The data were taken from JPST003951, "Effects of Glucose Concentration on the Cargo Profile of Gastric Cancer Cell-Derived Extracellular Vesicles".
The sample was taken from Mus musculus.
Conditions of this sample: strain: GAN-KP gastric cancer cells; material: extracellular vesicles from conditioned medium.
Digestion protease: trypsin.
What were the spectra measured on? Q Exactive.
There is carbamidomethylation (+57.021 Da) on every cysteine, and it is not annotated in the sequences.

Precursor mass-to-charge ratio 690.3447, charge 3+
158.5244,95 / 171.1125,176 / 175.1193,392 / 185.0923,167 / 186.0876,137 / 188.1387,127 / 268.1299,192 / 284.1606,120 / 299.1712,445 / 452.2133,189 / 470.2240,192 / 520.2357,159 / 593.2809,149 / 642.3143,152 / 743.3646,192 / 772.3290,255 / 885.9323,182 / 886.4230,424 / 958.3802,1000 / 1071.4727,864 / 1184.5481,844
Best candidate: LGQPSTTTVILGEHDETDR
Match confidence: 99%
Modifications: none; Precursor mass error: +2.4 ppm; Matched intensity: 77%; Bond coverage: 10 of 18; Precursor neutral mass: 2068.012 Da; Order not fixed by the main ion series: L1-G2, P4-T6, G12-E13, H14-D15, E16-D18
Annotated peaks: y1+ 175.12; y4+ 520.24; y6+ 772.33; y8+ 958.38; y9+ 1071.47; y10+ 1184.55; y11++ 642.31; y13++ 743.36; y16++ 885.93; b2+ 171.11; b3+ 299.17; internal PS 185.09; internal GQ 186.09